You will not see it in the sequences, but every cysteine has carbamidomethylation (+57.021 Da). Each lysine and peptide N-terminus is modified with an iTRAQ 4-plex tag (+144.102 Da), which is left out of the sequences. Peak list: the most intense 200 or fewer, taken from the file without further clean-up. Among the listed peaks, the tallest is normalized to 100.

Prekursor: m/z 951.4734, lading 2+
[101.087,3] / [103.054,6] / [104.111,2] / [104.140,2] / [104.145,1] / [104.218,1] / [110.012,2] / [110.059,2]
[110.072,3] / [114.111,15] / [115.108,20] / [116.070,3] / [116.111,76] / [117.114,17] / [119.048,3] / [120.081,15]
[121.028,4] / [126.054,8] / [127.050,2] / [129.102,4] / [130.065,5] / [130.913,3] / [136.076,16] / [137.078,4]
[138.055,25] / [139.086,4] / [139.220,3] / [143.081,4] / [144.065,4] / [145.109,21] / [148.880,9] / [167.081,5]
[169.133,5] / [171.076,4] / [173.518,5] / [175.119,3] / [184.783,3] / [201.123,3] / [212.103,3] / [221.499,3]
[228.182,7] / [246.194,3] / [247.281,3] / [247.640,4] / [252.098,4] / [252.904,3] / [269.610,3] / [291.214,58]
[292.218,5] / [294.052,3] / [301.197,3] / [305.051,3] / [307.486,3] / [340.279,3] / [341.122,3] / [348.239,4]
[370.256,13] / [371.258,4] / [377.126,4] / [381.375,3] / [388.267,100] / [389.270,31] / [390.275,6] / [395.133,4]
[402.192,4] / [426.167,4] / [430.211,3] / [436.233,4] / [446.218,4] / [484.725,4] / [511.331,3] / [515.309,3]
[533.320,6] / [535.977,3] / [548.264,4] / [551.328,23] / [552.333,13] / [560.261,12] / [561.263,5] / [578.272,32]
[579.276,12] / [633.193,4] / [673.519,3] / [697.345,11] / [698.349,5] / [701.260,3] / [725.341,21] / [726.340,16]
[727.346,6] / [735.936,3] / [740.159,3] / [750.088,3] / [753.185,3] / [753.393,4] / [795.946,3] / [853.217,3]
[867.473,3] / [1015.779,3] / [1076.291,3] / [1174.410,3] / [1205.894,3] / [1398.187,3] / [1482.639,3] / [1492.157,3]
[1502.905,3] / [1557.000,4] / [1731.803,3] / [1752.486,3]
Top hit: MTSNFPVDLSDYPK
Confidence: good, 90%
Elemental formula: C80[13C]6H132N18[15N]2O26S | Theoretical neutral mass: 1900.9484 Da | Mass error: -8.5 ppm | Matched intensity: 67% | Bond coverage: 6 of 13 | Organism: Homo sapiens | Stretches of unproven order: M1-N4, P6-L9, S10-D11
Peak annotations: 388.27 y2; 116.11 reporter ion; 291.21 y1; 578.27 b4; 389.27 y2 iso1; 551.33 y3; 145.11 tag ion; 725.34 b5; 115.11 reporter ion; 117.11 reporter ion; 136.08 imm. Y; 726.34 b5 iso1; 120.08 imm. F; 114.11 reporter ion; 552.33 y3 iso1; 370.26 y2-H2O; 579.28 b4 iso1; 560.26 b4-H2O; 697.35 a5; 533.32 y3-H2O; 727.35 b5 iso2; 390.28 y2 iso2; 698.35 a5 iso1; 292.22 y1 iso1; 561.26 b4-H2O iso1; 371.26 y2-H2O iso1; 137.08 imm. Y iso1; 436.23 a3; 753.39 y5; 446.22 b3-H2O; 201.12 LS internal

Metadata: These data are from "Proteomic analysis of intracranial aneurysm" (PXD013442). Organism(s): Homo sapiens. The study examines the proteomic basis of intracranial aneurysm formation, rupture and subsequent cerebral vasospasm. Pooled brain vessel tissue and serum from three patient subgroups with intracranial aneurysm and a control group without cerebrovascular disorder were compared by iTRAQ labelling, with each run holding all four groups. Pooled tissue disrupted in liquid nitrogen, lysed in 0.5% SDS/100 mM TEAB, BCA assay; serum pooled and depleted with MARS-14 column; iTRAQ labelling; LC-MS/MS on LTQ Orbitrap. Sample details: material: brain vessel tissue; groups in itraq mix: control and three intracranial aneurysm subgroups (pooled). Digestion protease: trypsin. Acquisition: HCD on LTQ Orbitrap.